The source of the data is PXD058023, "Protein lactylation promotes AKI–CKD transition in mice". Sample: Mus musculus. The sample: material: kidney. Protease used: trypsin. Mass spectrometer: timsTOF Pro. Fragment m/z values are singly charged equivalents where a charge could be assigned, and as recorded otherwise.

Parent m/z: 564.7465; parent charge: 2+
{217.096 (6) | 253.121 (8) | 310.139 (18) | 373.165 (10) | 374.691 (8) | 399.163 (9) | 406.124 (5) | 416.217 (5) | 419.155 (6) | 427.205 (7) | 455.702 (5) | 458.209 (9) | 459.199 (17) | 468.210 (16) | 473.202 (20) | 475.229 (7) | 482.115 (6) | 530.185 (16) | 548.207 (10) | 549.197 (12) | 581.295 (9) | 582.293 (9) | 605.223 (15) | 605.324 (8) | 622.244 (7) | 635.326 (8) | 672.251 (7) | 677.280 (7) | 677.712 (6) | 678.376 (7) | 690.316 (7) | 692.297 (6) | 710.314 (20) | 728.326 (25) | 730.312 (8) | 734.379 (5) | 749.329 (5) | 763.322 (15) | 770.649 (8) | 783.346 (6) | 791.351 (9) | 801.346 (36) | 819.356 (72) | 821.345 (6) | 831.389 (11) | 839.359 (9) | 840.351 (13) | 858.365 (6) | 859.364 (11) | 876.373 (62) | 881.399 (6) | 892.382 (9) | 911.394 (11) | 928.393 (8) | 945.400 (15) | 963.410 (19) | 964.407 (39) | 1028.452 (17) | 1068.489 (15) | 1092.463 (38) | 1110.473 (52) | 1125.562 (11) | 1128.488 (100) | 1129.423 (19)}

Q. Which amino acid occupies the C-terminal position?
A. Phenylalanine, symbol F.

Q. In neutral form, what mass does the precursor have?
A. The expression (m/z − 1.00728) × 2 evaluates to 1127.478 Da.

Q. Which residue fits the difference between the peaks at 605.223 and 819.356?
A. The distance between the peaks is 214.133, which fits the residue mass of lysine (K) with hydroxyisobutyrylation, 214.132.

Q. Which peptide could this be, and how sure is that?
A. EAAEM[+15.9949]GK[+86.0368]GSF, 90%

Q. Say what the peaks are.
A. 253.121 is y2, 310.139 is y3, 416.217 is int. GK[+86.0368]GS, 455.702 is y8-H2O(2+), 473.202 is b9-H2O(2+), 530.185 is b5-H2O, 548.207 is b5, 581.295 is y5, 605.223 is b6, 710.314 is y6-H2O, 728.326 is y6, 801.346 is b7-H2O, 819.356 is b7, 839.359 is y7-H2O, 840.351 is y7-NH3, 858.365 is b8-H2O, 859.364 is b8-NH3, 876.373 is b8, 911.394 is y8-NH3, 928.393 is y8, 945.400 is b9-H2O, 963.410 is b9, 1128.488 is p